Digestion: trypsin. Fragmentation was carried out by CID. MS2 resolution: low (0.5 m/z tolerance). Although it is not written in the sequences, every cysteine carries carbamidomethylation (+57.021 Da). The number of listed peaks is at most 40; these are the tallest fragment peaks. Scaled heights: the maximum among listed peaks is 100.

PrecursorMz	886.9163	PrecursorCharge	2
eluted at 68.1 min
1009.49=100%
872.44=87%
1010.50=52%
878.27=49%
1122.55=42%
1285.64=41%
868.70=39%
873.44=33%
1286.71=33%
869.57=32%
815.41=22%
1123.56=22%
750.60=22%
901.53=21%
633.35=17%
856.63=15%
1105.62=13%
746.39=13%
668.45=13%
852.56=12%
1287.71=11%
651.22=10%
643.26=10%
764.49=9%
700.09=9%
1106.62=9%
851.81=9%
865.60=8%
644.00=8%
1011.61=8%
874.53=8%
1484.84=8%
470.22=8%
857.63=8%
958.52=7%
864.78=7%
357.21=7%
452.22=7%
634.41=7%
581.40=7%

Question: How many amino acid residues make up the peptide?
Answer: Residue count: 15.

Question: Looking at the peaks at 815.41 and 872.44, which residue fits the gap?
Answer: A difference of 57.03 is observed; it matches glycine (G), residue mass 57.02.

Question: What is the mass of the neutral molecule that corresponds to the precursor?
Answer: Evaluating 2 × (m/z − 1.00728) gives 1771.818 Da.

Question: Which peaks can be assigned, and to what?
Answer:
* 581.40 = y4+
* 668.45 = y5+
* 815.41 = y6+
* 872.44 = y7+
* 1009.49 = y8+
* 1122.55 = y9+
* 1285.64 = y10+
* 643.26 = y10++
* 700.09 = y11++
* 750.60 = y12++
* 651.22 = b6+
* 764.49 = b7+
* 901.53 = b8+
* 958.52 = b9+
* 1105.62 = b10+
* 1484.84 = b13+
* 357.21 = b4-H2O+
* 470.22 = b5-H2O+
* 633.35 = b6-H2O+
* 746.39 = b7-H2O+
* 878.27 = precursor-H2O++
* 634.41 = b6-H2O+ M+1
* 873.44 = y7+ M+1
* 1010.50 = y8+ M+1
* 1106.62 = b10+ M+1
* 1123.56 = y9+ M+1
* 1286.71 = y10+ M+1

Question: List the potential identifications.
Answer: SGETIYIHGFSYENR, high, 99%

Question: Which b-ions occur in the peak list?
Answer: b6, b7, b8, b9, b10 and b13.

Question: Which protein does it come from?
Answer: Uncharacterized protein (NWMN_1736, A0A0H3K974), residues 125 to 139.

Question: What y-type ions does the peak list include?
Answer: y4, y5, y6, y7, y8, y9, y10, y11 and y12.